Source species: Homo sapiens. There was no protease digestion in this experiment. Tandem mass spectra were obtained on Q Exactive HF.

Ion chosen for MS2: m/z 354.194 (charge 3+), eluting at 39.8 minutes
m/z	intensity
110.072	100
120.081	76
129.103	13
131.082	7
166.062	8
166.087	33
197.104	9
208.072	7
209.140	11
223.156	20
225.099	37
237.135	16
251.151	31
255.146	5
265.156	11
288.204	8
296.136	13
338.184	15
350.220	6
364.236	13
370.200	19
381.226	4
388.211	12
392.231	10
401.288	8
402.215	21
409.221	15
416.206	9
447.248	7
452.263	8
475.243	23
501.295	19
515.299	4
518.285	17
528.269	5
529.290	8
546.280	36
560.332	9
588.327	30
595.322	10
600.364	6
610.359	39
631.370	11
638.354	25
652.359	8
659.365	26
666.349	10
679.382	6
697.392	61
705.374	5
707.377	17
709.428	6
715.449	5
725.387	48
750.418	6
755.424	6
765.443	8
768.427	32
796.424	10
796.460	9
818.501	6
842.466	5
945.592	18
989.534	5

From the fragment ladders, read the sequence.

The precursor at m/z 354.194 with charge 3+ has a neutral mass of 1059.560 Da.

Here is the y series, read from the C-terminus and starting from water plus a proton (19.018):
y1 166.087: +147.069 = F
y2 265.156: +99.069 = V
y3 402.215: +137.059 = H
y4 515.299: +113.084 = L/I
y5 652.359: +137.060 = H
y6 765.443: +113.084 = L/I
y8 989.534: +224.091 = possibly H + S (order not shown)
Delta mass, final y ion to intact peptide (MH+): 71.03 = A

b series, read from the N-terminus, starting from a proton (1.007):
b 296.136: +295.129 = a gap, not read here
b 409.221: +113.085 = L/I
b 546.280: +137.059 = H
b 659.365: +113.085 = L/I
b 796.424: +137.059 = H
From the last b ion to the whole peptide (MH+ - H2O): 246.13 = possibly F + V (order not shown)

These singly charged ions give only part of the sequence: A[224.091]LHLHVF. Each L may be isoleucine.

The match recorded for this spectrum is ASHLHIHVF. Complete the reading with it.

- SH: calculated 224.091, observed 224.091
Whole peptide: calculated 1059.561 Da, measured 1059.560.

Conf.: high, 99%
Ions assigned:
y1 +F: 166.087
y2 +V: 265.156
y3 +H: 402.215
y4 +I: 515.299
y5 +H: 652.359
y6 +L: 765.443
y8 +SH: 989.534
b3 +ASH: 296.136
b4 +L: 409.221
b5 +H: 546.280
b6 +I: 659.365
b7 +H: 796.424
b5-H2O: 528.269
a2: 131.082
a4: 381.226
a5: 518.285
a6: 631.370
a7: 768.427
int SHL: 338.184
int IHV: 350.220
int LHI: 364.236
int HLH: 388.211
int SHLH: 475.243
int HLHI: 501.295
imm H: 110.072
imm F: 120.081